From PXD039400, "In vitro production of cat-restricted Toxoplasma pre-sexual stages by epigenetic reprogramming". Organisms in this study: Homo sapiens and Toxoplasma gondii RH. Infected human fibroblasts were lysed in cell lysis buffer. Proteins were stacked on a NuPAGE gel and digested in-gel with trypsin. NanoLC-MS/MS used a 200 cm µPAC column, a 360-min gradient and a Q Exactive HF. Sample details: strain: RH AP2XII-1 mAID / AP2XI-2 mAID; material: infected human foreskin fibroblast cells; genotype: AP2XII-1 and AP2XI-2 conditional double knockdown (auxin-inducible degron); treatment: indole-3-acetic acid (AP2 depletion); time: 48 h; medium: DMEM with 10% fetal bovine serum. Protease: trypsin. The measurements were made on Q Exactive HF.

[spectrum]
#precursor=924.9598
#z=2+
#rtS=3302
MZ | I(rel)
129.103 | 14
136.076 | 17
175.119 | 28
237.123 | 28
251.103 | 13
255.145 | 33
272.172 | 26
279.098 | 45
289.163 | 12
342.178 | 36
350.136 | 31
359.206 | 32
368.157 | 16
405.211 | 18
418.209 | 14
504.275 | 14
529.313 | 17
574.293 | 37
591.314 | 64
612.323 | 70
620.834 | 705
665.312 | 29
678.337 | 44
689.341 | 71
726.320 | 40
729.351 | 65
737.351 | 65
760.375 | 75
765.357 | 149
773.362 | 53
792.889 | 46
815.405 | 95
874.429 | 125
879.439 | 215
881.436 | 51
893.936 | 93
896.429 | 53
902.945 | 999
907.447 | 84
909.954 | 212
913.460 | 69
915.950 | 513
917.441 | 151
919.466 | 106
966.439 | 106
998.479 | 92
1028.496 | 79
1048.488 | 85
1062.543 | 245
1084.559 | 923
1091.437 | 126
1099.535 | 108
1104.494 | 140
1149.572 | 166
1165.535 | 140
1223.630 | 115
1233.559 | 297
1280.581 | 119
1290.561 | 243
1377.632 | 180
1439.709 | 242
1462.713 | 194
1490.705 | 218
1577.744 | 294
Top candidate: TYQTDRPLNAC[Carbamidomethyl]GISPR (99%)
Theoretical neutral mass: 1847.8948 Da
Mass error: +5.5 ppm
Backbone bonds with an ion: 12 of 15
Source protein: Eukaryotic translation initiation factor 3 subunit I (BN1205_083580, B9PTM0)
Organism: Toxoplasma gondii
Measured neutral mass: 1847.905 Da
What each peak is: 136.08 (imm. Y), 175.12 (y1), 237.12 (a2), 255.15 (y2-NH3), 272.17 (y2), 342.18 (y3-NH3), 359.21 (y3), 529.31 (y5), 612.32 (y11-NH3++), 620.83 (y11++), 678.34 (y12++), 689.34 (y6), 737.35 (b13-NH3++), 760.38 (y7), 765.36 (b6), 792.89 (y14++), 874.43 (y8), 915.95 (precursor-H2O++), 1084.56 (y10), 1223.63 (y11-NH3), 1377.63 (b12), 1439.71 (y13-NH3), 1462.71 (a13), 1490.71 (b13), 1577.74 (b14)